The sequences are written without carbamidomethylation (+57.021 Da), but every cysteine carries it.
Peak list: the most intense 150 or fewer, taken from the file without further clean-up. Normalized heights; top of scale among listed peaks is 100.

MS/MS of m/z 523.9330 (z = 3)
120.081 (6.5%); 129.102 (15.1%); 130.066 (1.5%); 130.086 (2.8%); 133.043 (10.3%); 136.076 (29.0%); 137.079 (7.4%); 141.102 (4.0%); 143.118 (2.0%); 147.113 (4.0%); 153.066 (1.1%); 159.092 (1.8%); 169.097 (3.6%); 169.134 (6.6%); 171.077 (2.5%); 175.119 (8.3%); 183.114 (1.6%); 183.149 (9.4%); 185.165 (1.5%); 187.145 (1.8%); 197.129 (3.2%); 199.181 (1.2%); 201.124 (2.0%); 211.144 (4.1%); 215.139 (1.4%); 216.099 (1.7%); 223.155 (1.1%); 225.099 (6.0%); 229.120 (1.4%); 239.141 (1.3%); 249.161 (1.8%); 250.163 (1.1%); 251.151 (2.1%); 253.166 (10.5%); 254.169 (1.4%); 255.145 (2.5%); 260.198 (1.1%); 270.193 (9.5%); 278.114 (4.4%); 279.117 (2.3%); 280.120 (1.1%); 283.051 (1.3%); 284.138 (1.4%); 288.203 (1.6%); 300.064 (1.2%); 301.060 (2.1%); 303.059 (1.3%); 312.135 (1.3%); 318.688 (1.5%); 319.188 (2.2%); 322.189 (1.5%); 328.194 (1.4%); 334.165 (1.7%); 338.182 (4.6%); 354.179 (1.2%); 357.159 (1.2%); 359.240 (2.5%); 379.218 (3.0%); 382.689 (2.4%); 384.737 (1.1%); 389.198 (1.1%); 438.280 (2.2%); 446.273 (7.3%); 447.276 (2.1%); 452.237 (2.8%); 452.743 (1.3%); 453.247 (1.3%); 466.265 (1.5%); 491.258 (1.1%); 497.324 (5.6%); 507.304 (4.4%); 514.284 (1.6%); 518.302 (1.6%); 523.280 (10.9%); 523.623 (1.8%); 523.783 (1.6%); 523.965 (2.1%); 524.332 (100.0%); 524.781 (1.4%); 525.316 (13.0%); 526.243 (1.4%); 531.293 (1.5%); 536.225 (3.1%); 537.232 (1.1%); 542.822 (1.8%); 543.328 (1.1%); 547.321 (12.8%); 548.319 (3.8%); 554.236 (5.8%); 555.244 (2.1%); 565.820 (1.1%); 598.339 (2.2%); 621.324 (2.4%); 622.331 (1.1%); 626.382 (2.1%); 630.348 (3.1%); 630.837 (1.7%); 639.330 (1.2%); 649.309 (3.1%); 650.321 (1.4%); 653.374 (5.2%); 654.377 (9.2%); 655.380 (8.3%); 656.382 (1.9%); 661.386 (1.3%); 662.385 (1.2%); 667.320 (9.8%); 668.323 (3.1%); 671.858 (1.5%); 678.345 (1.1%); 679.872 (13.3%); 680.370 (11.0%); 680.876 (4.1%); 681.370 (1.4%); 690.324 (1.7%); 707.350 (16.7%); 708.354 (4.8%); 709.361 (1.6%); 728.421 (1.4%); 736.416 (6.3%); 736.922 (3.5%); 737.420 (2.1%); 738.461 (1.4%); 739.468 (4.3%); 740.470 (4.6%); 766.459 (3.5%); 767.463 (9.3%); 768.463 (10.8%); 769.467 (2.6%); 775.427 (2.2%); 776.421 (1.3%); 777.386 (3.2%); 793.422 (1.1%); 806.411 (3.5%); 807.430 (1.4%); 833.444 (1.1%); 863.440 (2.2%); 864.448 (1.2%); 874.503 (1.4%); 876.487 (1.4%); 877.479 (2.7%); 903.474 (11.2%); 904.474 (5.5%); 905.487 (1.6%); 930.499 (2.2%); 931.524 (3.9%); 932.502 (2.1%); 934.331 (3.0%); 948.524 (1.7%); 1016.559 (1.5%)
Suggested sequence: [Acetyl]-TWSHLPVCTSALR
Certainty: more likely than not, 80%
Neutral mass: 1568.777 Da
Peak annotations: 707.35 -> y6, 547.32 -> y5, 903.47 -> y8, 133.04 -> imm C(cam), 667.32 -> b5, 270.19 -> y2-H2O, 175.12 -> y1, 446.27 -> y4, 554.24 -> b4, 904.47 -> y8 M+1, 708.35 -> y6 M+1, 338.18 -> int SHL, 548.32 -> y5 M+1, 806.41 -> y7, 536.23 -> b4-H2O, 668.32 -> b5 M+1, 649.31 -> b5-H2O, 452.24 -> y8²⁺, 359.24 -> y3, 382.69 -> b6²⁺, 863.44 -> b7, 447.28 -> y4 M+1, 555.24 -> b4 M+1, 159.09 -> imm W, 690.32 -> y6-NH3, 334.17 -> b5²⁺, 288.20 -> y2, 709.36 -> y6 M+2, 1016.56 -> y9, 526.24 -> a4, 453.25 -> y8²⁺ M+2, 312.14 -> b2-H2O, 452.74 -> y8²⁺ M+1, 864.45 -> b7 M+1, 639.33 -> a5, 354.18 -> y6²⁺, 357.16 -> int PVC, 537.23 -> b4-H2O M+1

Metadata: Taxonomy: Dicentrarchus labrax. Recorded for this sample: material: blood serum. The protease used was trypsin. The instrument in this experiment was Orbitrap Exploris 480.